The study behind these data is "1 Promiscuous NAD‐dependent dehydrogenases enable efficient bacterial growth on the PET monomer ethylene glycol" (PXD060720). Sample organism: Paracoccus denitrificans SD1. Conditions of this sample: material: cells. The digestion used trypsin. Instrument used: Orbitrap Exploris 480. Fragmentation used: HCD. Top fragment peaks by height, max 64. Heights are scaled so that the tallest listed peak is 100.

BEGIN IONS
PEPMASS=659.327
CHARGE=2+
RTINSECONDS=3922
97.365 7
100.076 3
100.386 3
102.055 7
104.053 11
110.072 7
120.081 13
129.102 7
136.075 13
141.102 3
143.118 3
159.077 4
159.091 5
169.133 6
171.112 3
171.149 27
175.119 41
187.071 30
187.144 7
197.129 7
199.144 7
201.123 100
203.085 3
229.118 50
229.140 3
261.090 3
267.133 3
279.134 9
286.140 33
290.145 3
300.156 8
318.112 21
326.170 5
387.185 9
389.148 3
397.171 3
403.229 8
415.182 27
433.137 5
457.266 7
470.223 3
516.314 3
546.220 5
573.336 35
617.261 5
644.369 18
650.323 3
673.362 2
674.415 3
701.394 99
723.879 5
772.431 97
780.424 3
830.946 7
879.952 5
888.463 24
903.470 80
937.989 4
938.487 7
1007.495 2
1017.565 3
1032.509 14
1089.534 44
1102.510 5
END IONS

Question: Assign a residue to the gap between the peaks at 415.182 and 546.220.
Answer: The match is methionine (M): gap 131.038, residue mass 131.040.

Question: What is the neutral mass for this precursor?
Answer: 1316.639 Da, calculated as (m/z − 1.00728) × 2.

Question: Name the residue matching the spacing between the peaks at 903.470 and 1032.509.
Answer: The gap comes to 129.039. The residue that fits is glutamate (E), residue mass 129.043.

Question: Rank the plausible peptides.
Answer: DLGEMAGAGLLDR [near certain]

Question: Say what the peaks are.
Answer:
- E immonium, 102.06
- M immonium, 104.05
- internal-LG-CO, 143.12
- internal-GE-CO, 159.08
- internal-LG, 171.11
- y1, 175.12
- internal-GE, 187.07
- a2, 201.12
- internal-MA, 203.09
- b2, 229.12
- internal-EM, 261.09
- b3, 286.14
- y2, 290.15
- internal-LGE, 300.16
- internal-GEM, 318.11
- a4, 387.19
- internal-GEMA, 389.15
- b4-H2O, 397.17
- y3, 403.23
- b4, 415.18
- y4, 516.31
- b5, 546.22
- y5, 573.34
- b6, 617.26
- y6, 644.37
- p-H2O 2+, 650.32
- y7, 701.39
- y8, 772.43
- y9, 903.47
- y10, 1032.51
- y11, 1089.53

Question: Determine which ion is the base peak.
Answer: m/z 201.123 is a2: the first 2 residues (DL), charge 1+, minus CO.

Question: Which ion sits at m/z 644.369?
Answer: m/z 644.369 is y6: the last 6 residues (AGLLDR), charge 1+.